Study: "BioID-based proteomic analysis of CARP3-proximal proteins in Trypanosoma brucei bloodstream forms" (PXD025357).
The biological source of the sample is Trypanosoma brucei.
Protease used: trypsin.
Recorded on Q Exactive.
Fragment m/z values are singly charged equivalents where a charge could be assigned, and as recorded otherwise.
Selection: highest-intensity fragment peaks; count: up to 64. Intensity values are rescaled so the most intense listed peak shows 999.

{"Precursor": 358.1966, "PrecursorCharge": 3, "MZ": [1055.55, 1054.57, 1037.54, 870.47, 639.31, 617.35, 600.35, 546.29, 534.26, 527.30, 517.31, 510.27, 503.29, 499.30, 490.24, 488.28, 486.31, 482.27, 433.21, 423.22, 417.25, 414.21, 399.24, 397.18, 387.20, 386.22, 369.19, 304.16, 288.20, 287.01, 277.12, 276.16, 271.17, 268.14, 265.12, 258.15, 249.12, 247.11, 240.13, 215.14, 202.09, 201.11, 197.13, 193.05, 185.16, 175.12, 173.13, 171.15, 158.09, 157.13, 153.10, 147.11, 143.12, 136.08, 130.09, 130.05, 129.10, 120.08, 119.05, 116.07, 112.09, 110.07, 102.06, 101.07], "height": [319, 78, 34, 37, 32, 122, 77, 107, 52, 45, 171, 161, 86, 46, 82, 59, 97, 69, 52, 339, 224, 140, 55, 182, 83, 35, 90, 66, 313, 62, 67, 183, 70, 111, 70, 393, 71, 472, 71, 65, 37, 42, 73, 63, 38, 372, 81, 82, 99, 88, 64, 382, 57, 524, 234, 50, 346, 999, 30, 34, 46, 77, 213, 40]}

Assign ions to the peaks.
y1 175.12, y2 288.20, y3 417.25, y4 546.29, b3 414.21, b4 527.30, y1-NH3 158.09, y2-NH3 271.17, y3-H2O 399.24, b2-NH3 268.14, b3-NH3 397.18, b4-NH3 510.27, b5-NH3 639.31, a1 101.07, a3 386.22, a4 499.30, imm E 102.06, imm R-NH3 112.09

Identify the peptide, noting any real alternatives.
QRELEELR (99%)